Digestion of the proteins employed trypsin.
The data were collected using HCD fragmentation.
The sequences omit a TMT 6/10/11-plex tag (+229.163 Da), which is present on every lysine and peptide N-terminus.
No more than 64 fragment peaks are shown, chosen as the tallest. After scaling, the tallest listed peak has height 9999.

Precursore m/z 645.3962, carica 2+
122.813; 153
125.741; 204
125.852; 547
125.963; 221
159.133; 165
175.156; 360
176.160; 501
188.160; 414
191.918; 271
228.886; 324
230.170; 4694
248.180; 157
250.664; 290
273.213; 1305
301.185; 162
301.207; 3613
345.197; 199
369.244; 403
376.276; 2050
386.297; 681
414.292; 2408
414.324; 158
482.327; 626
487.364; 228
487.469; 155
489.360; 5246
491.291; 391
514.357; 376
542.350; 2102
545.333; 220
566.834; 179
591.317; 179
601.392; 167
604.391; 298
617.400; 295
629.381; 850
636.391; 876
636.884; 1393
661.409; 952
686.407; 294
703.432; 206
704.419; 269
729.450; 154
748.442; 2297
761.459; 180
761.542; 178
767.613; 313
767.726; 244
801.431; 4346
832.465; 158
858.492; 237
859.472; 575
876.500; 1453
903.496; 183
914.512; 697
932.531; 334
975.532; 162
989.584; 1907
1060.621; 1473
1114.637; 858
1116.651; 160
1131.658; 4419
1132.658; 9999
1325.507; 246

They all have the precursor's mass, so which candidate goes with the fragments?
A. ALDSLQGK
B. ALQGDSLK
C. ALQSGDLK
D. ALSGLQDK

Selected: C, ALQSGDLK.

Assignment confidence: 99%
Fragment annotation:
376.276  y1+ +K
489.360  y2+ +L
604.391  y3+ +D
661.409  y4+ +G
748.442  y5+ +S
876.500  y6+ +Q
989.584  y7+ +L
301.207  b1+ +A
414.292  b2+ +L
542.350  b3+ +Q
629.381  b4+ +S
686.407  b5+ +G
801.431  b6+ +D
914.512  b7+ +L
858.492  y6-H2O+
859.472  y6-NH3+
273.213  a1+
386.297  a2+
514.357  a3+
601.392  a4+
636.391  p-H2O++
636.884  p-NH3++
230.170  cleaved tag